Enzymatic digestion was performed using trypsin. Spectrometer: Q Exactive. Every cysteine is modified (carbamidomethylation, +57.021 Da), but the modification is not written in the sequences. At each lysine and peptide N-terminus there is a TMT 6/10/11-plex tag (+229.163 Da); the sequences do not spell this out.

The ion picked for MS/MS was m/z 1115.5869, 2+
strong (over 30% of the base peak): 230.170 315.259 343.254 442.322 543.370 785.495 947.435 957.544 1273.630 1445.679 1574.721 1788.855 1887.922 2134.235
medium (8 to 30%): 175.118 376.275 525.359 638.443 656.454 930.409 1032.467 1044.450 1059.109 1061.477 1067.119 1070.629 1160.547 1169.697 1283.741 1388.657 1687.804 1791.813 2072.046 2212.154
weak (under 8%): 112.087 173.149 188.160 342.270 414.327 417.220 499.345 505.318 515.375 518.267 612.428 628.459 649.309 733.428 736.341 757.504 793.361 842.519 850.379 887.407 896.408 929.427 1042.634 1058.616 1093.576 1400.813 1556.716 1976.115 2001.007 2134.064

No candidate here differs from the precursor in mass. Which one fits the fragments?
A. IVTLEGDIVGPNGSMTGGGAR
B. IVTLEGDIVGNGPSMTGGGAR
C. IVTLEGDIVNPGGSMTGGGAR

C, i.e. IVTLEGDIVNPGGSMTGGGAR.

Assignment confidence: 0.99
Fragment ions: 112.087 = immonium R-17, 175.118 = y1, 230.170 = whole tag, 315.259 = a1, 343.254 = b1, 414.327 = a2, 417.220 = y5, 442.322 = b2, 515.375 = a3, 518.267 = y6, 525.359 = b3-18, 543.370 = b3, 628.459 = a4, 638.443 = b4-18, 649.309 = y7, 656.454 = b4, 736.341 = y8, 757.504 = a5, 785.495 = b5, 793.361 = y9, 842.519 = b6, 850.379 = y10, 929.427 = y11-18, 930.409 = y11-17, 947.435 = y11, 957.544 = b7, 1042.634 = a8, 1044.450 = y12-17, 1061.477 = y12, 1070.629 = b8, 1160.547 = y13, 1169.697 = b9, 1273.630 = y14, 1283.741 = b10, 1388.657 = y15, 1445.679 = y16, 1556.716 = y17-18, 1574.721 = y17, 1687.804 = y18, 1788.855 = y19, 1887.922 = y20